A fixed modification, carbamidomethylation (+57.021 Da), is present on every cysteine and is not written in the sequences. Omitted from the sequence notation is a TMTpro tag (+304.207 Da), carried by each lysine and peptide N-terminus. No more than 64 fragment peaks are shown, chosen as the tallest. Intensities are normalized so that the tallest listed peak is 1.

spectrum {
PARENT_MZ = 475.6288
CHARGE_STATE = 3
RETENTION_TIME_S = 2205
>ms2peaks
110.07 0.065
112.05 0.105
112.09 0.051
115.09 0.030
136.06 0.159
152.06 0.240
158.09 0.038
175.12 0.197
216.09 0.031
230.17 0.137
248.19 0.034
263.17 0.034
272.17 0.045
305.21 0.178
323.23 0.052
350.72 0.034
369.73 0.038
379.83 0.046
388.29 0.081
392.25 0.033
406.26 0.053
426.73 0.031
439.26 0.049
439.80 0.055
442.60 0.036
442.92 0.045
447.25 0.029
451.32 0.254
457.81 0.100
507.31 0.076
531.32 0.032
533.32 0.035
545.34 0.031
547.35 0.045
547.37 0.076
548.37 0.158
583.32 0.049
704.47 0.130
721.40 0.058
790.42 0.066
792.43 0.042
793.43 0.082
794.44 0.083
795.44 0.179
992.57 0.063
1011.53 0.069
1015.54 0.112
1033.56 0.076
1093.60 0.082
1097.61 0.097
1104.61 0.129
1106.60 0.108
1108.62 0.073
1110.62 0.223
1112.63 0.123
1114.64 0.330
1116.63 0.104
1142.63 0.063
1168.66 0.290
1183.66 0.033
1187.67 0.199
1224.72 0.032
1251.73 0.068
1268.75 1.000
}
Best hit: TTVDRPK, probable
Error: +0.1 ppm; Intensity explained: 15%; Bonds covered: 5 of 6; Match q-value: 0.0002; Organism: Mus musculus; Order not fixed by the main ion series: V3-D4
Matched peaks:
  112.09 imm. R-NH3
  305.21 cleaved tag
  406.26 b1
  439.26 b5 2+
  451.32 y1
  507.31 b2
  548.37 y2
  704.47 y3
  721.40 b4

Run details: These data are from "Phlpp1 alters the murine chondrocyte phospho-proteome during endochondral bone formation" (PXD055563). The sample derives from Mus musculus. Recorded for this sample: material: chondrocytes; extract: phosphopeptide enriched (Fe-NTA); fraction: 06. For digestion, trypsin was used. MS/MS acquired on Orbitrap Fusion Lumos.